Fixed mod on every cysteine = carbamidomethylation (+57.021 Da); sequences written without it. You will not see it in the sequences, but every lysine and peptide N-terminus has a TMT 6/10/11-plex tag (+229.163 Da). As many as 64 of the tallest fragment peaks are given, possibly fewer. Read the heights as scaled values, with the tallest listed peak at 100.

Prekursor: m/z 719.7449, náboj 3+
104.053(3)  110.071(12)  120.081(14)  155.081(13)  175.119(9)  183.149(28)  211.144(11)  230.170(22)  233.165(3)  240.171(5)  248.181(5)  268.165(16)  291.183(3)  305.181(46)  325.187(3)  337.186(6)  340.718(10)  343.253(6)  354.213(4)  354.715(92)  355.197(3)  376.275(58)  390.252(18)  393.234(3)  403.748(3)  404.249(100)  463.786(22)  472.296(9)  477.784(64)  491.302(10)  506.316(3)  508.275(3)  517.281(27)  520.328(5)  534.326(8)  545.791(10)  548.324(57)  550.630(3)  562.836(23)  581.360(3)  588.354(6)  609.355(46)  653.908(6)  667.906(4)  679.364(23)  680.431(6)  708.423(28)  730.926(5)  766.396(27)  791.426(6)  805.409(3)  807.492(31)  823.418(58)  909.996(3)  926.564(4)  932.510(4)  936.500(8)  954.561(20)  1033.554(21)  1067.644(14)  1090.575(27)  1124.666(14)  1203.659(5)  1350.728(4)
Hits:
1. LEHVVFLGPLGSMGDK (confidence 99%)
Precursor mass error: +2.7 ppm; Matched intensity: 89%; Bond coverage: 15 of 15; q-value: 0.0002; Protein: Glycine--tRNA ligase beta subunit (glyS, A0A6M4X901); Protein's organism: Oceanidesulfovibrio marinus; Observed mass: 2156.213 Da
Ions assigned: b5 2+ = 404.249, b4 2+ = 354.715, b6 2+ = 477.784, y6 = 823.418, y1 = 376.275, y3 = 548.324, b3 2+ = 305.181, b3 = 609.355, b5 = 807.492, b4 = 708.423, int. PL-CO = 183.149, y8 2+ = 517.281, y5 = 766.396, y9 = 1090.575, b8 2+ = 562.836, y4 = 679.364, intact tag = 230.170, y8 = 1033.554, b6 = 954.561, int. LGP = 268.165, b8 = 1124.666, Imm-F = 120.081, b7 = 1067.644, int. GP = 155.081, Imm-H = 110.071, int. PL = 211.144, y2 = 491.302, y9 2+ = 545.791, b2 = 472.296, y7 = 936.500, b7 2+ = 534.326, a4 = 680.431, b1 = 343.253, b12-H2O 2+ = 730.926, y10 = 1203.659, b10 2+ = 667.906, y11 = 1350.728, a6 = 926.564, y6-H2O = 805.409, int. GPLG = 325.187, y8-H2O 2+ = 508.275, Imm-M = 104.053, int. PLGS = 355.197, a3 = 581.360

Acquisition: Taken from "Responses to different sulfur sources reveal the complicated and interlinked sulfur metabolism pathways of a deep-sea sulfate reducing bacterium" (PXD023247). Sample organism: Oceanidesulfovibrio marinus. Experimental condition: run type: fraction series; strain: CS1; material: cells. Protein cleavage by trypsin. For these measurements the instrument was Q Exactive Plus and fragmentation was done by HCD.